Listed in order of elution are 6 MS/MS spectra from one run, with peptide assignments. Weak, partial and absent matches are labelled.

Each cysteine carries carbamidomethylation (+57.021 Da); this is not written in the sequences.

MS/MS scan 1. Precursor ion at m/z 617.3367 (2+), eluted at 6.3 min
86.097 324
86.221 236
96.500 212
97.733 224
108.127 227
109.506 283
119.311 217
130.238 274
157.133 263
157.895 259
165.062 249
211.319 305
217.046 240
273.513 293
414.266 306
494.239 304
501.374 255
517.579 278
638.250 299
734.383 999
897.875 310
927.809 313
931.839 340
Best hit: none found

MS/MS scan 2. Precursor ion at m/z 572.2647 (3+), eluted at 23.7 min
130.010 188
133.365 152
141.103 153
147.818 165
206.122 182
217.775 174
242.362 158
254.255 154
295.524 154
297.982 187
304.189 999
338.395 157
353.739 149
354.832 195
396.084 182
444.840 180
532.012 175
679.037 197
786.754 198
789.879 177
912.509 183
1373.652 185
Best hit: unknown

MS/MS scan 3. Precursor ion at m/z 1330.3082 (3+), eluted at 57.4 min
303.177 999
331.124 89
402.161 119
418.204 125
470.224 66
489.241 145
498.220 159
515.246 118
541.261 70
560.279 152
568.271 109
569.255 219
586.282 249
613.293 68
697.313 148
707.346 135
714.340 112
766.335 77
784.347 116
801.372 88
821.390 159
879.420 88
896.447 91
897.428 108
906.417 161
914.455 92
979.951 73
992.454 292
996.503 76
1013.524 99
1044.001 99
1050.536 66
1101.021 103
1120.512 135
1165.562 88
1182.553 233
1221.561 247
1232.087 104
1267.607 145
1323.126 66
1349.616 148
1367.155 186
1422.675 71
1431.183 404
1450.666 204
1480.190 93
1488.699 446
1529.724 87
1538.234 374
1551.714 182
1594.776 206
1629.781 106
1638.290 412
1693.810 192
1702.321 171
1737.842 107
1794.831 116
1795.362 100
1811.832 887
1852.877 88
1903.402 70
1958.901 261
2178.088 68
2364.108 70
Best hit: unidentified

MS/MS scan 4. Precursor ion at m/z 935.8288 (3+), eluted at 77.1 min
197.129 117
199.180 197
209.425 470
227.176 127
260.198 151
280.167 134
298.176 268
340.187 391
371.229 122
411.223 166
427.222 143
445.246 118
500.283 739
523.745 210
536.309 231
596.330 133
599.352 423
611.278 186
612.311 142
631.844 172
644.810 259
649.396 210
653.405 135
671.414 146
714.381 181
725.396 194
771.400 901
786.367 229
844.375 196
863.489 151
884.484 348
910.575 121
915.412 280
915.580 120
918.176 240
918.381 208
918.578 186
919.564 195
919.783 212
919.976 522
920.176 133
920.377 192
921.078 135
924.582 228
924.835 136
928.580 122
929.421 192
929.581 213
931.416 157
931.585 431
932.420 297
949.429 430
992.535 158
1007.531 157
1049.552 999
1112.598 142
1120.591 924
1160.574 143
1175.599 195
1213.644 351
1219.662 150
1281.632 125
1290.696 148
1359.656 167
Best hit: none found
A peptide near this m/z would explain some peaks: LIPVTFPEDYPLEAVAGEDVLFEIK/3 at m/z 935.49, with b2 227.176, y2 260.198, y4 536.309, y5 649.396, b6 671.414, y7 863.489, y8 992.535, y9 1049.552, y10 1120.591, b10 1175.599, y11 1219.662, y12 1290.696

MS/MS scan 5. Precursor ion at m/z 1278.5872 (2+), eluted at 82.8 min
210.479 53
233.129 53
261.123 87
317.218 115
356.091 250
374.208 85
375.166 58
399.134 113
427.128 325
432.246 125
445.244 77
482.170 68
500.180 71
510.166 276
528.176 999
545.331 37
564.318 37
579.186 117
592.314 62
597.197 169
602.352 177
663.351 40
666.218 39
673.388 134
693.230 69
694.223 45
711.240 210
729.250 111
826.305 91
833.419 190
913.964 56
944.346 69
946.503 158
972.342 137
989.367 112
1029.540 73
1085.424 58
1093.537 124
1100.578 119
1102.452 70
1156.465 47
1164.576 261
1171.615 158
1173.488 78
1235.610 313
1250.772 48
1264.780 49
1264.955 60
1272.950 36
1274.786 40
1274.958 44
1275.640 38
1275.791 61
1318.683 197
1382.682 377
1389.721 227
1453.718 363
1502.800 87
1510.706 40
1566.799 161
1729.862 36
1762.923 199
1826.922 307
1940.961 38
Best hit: unidentified

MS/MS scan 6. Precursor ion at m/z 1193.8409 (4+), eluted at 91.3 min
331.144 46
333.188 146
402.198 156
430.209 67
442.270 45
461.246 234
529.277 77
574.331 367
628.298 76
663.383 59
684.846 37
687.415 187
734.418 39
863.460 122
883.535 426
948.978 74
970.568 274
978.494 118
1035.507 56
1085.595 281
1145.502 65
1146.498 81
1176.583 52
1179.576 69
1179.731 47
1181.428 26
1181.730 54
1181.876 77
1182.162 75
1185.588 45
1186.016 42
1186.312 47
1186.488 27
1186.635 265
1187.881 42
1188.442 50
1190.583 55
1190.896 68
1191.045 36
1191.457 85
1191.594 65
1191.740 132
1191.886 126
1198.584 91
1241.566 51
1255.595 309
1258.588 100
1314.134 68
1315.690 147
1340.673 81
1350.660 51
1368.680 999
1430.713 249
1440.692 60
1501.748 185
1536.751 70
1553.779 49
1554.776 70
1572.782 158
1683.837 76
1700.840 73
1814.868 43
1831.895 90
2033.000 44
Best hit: no peptide assigned

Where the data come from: The sample was obtained from Synechocystis sp. PCC 6803 substr. GT-I. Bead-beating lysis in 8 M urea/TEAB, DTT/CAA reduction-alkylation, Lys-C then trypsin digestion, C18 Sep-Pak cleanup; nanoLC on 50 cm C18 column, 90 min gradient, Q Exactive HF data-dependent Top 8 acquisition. Conditions of this sample: strain: PCC 6803 substrain GT-I; material: cells; medium: BG-11; setting: turbidostat photobioreactor, artificial day-night light regime, 7% CO2. The protease used was trypsin. Instrument: Q Exactive HF; fragmentation: HCD.